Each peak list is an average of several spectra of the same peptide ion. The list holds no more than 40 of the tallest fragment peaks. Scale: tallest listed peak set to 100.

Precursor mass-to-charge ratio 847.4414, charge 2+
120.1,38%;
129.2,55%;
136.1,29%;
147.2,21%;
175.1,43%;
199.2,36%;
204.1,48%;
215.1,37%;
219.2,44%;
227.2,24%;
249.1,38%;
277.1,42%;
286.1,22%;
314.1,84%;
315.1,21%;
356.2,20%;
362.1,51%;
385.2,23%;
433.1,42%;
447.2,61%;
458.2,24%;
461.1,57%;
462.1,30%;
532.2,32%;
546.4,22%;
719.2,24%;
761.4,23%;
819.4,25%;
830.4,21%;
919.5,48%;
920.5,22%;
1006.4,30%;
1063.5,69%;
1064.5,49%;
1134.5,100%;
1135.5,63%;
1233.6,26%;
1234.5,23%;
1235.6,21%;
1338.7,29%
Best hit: VDVFVAGSGTGGTVSGVGK (prob. 0.99)
Modifications: none | Chemical formula: C73H120N20O26 | Residues the ladder does not order: V1-D2, G9-T10, G11-T13, S15-V17
Annotated peaks: immonium F (120.1), y_1+ (147.2), y_2+ (204.1), b_2+ (215.1), a_3+ or y_3-NH3+ (286.1), b_3+ (314.1), y_5+ (447.2), b_4+ (461.1), y_13++ or a_5+ (532.2), y_6+ (546.4), y_9+ (761.4), y_11+ (919.5), y_11+ M+1 (920.5), y_12+ (1006.4), y_13+ (1063.5), y_13+ M+1 (1064.5), y_14+ (1134.5), y_14+ M+1 (1135.5), y_15+ (1233.6), y_15+ M+1 (1234.5)

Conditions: Species: Zea mays. Frag. method: HCD. Fragment tolerance: 0.5 m/z.